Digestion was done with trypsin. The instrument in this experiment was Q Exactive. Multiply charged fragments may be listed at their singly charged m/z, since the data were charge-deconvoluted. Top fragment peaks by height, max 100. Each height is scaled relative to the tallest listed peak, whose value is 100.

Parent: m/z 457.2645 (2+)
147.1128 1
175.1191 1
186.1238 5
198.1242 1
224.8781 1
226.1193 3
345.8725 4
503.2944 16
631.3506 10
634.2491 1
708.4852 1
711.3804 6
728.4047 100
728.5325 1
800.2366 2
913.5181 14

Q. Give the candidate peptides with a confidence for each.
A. GKPQGTVAR
Confidence in the match: almost certain, 99%
Other candidates: none

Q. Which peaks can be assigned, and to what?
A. y(1) = 175.12, y(5) = 503.29, y(6) = 631.35, y(7) = 728.40, b(2) = 186.12, y(7)-NH3 = 711.38, b(5)-NH3^2 = 226.12, parent = 913.52

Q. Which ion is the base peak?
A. What appears at m/z 728.4047 is y(7), namely the last 7 residues (PQGTVAR), charge 1+.